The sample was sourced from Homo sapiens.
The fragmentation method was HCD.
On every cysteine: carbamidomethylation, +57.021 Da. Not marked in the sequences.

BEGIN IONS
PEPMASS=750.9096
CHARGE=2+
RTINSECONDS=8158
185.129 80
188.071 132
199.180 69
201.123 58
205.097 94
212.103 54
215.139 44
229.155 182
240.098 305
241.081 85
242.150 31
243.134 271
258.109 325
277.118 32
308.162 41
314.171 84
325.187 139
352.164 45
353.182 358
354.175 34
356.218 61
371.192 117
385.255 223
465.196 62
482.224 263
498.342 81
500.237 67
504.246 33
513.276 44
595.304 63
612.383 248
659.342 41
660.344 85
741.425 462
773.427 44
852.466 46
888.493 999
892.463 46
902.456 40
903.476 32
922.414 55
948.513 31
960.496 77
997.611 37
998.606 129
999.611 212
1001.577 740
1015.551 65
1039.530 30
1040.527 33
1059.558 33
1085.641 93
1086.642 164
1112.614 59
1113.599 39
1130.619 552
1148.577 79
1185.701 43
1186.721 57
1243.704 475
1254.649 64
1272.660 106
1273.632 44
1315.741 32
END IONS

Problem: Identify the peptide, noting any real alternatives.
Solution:
#1 EQLELFQ[Deamidated]NIRPL | confident

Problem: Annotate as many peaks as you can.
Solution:
215.139,int(LE-CO)
229.155,y2
240.098,b2-H2O
241.081,b2-NH3
242.150,int(QL)
243.134,int(LE)
258.109,b2
277.118,int(FQ[Deamidated])
353.182,b3-H2O
356.218,int(LEL)
371.192,b3
385.255,y3
482.224,b4-H2O
498.342,y4
500.237,b4
504.246,int(LFQ[Deamidated]N)
513.276,int(Q[Deamidated]NIR)
595.304,b5-H2O
612.383,y5
741.425,y6
888.493,y7
1001.577,y8
1112.614,y9-H2O
1113.599,y9-NH3
1130.619,y9
1243.704,y10
1254.649,b10-H2O
1272.660,b10

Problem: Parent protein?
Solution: GTP-binding protein 4 (GTPBP4, Q9BZE4), residues 267 to 278.

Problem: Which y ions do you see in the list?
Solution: y2, y3, y4, y5, y6, y7, y8, y9 and y10.